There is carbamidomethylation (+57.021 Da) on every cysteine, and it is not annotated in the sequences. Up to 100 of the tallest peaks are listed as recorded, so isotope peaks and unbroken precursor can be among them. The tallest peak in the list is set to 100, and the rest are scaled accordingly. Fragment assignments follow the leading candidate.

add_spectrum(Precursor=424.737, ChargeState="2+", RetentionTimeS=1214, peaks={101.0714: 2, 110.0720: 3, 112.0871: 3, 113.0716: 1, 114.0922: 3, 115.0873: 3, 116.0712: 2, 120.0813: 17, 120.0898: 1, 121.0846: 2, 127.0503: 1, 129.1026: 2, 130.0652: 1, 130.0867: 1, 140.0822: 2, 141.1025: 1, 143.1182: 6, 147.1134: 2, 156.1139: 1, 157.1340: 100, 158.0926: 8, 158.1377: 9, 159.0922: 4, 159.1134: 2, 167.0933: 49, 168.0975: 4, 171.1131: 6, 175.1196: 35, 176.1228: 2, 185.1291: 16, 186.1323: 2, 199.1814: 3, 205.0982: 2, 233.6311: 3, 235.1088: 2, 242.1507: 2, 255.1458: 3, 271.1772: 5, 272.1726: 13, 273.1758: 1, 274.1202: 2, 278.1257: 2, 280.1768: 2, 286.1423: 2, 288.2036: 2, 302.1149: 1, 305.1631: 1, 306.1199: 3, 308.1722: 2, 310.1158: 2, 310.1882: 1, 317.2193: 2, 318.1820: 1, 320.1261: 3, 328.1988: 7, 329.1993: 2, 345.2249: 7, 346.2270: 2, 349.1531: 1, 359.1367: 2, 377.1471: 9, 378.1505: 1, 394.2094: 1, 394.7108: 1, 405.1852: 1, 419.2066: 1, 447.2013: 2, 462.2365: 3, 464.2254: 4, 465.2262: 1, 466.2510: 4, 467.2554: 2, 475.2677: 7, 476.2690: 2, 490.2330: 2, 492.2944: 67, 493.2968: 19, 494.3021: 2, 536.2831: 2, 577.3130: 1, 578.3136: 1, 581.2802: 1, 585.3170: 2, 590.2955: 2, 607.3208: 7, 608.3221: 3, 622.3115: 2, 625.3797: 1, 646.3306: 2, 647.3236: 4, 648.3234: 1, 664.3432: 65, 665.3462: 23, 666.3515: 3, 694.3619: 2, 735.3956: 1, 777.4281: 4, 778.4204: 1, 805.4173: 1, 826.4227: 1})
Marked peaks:
175.12  y1 +R
288.20  y2 +I
345.22  y3 +G
492.29  y4 +F
607.32  y5 +D
664.34  y6 +G
777.43  y7 +L
185.13  b2 +AL
242.15  b3 +G
158.09  y1-NH3
271.18  y2-NH3
328.20  y3-NH3
475.27  y4-NH3
590.30  y5-NH3
646.33  y6-H2O
157.13  a2
143.12  internal-LG-CO
171.11  internal-LG
205.10  internal-FG
286.14  internal-LGD
318.18  internal-FGI
320.13  internal-GDF
377.15  internal-GDFG
112.09  imm R-NH3
120.08  imm F
121.08  imm F 13C
158.14  a2 13C
176.12  y1 13C
186.13  b2 13C
329.20  y3-NH3 13C
346.23  y3 13C
378.15  internal-GDFG 13C
476.27  y4-NH3 13C
493.30  y4 13C
494.30  y4 13C2
608.32  y5 13C
665.35  y6 13C
666.35  y6 13C2
Leading candidate: ALGDFGIR - high
Elemental formula: C38H61N11O11; Share of listed intensity explained: 73%; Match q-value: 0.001; Source protein: NACHT, LRR and PYD domains-containing protein 3 (Nlrp3, Q8R4B8); Termini: one end was not made by the enzyme

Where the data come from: Taxonomy: Mus musculus. The proteins underwent trypsin digestion. The spectra come from Q Exactive HF, and fragmentation was by HCD.